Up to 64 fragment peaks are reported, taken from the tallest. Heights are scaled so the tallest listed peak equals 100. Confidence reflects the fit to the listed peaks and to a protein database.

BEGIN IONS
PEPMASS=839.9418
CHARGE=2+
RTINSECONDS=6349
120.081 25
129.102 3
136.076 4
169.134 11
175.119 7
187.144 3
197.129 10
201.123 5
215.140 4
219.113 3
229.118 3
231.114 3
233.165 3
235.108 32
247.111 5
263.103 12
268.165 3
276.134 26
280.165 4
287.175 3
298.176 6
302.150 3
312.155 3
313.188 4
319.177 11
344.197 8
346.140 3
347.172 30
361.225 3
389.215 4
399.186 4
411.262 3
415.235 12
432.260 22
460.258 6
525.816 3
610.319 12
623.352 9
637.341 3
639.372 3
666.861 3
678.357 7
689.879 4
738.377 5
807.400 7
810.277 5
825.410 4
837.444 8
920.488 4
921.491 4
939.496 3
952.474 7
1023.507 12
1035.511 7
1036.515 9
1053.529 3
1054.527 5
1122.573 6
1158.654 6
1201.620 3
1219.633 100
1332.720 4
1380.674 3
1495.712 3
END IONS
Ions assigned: 120.081 (imm(F)), 169.134 (internal PV-CO), 175.119 (y1), 187.144 (internal TL-CO), 197.129 (internal PV), 215.140 (internal TL), 219.113 (internal FA), 235.108 (internal SF), 268.165 (internal PVA), 276.134 (b3), 319.177 (a4), 347.172 (b4), 432.260 (a5), 460.258 (b5), 610.319 (y11^2), 623.352 (y5), 666.861 (y12^2), 738.377 (y6), 837.444 (y7), 952.474 (y8), 1023.507 (y9), 1122.573 (y10), 1201.620 (y11-H2O), 1219.633 (y11), 1332.720 (y12)
Peptide call: AGFALPVADVDSFTLR
Match confidence: confident
Modified residues: none
Elemental formula: C77H119N19O23
Precursor error: -2.1 ppm
Matched intensity: 67%
Cleavages seen: 10 of 15
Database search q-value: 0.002
Protein: Methyltransferase domain-containing protein (EHO51_07105, A0A3G8M564)
Position in protein: 180-195
Precursor neutral mass: 1677.869 Da
Residues whose order the peaks leave open: A1-F3, S12-L15

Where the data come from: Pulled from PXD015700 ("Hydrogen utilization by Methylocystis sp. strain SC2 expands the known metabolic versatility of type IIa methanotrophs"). Sample organism: Methylocystis hydrogenophila. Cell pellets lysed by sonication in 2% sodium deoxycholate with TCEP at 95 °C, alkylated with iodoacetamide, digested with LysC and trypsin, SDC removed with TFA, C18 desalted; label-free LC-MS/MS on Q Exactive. The sample: strain: SC2; material: cells. For digestion, trypsin was used. The instrument used was Q Exactive.